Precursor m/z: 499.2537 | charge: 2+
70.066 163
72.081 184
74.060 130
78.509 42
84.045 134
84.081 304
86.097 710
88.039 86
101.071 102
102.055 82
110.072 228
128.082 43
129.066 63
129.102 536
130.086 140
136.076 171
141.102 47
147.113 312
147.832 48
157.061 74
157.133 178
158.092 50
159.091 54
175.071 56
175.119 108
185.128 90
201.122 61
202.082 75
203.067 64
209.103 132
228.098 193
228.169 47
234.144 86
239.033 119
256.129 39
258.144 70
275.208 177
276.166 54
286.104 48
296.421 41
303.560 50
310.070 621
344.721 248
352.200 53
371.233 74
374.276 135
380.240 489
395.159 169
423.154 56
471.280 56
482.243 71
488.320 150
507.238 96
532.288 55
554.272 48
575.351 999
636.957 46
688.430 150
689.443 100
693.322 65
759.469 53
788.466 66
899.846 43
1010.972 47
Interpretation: SC[+47.9847]ALSNVKK 90%
PTMs: trioxidation on C2
Theoretical neutral mass: 996.4910 Da
Error: +1.9 ppm
Share of listed intensity explained: 65%
Cleavages seen: 7 of 8
From protein: 10-formyltetrahydrofolate dehydrogenase (ALDH1L1, E1BMG9)
Position in protein: 661-669
Organism: Bos taurus
Measured neutral mass: 996.493 Da
Stretches of unproven order: S1-C2
Ions assigned: 72.081 imm V, 84.081 imm K-NH3, 86.097 imm L/I, 129.102 y1-H2O, 130.086 y1-NH3, 147.113 y1, 157.133 AL-CO internal, 185.128 AL internal, 201.122 LS internal, 202.082 SN internal, 228.169 VK internal, 239.033 b2, 275.208 y2, 310.070 b3, 344.721 y6++, 371.233 y7-H2O++, 374.276 y3, 380.240 y7++, 395.159 a4, 423.154 b4, 488.320 y4, 575.351 y5, 688.430 y6, 759.469 y7

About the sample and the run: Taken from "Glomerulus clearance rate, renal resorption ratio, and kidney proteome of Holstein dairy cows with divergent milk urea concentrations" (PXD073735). Material from Bos taurus was analysed. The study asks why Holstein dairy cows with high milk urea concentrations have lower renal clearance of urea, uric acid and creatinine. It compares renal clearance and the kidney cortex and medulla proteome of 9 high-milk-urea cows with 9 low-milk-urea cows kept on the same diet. Experimental condition: strain: German Holstein; material: kidney cortex and medulla; medium: total mixed ration, 15% crude protein. Proteins were subjected to digestion with trypsin. The mass spectrometer was Q Exactive HF.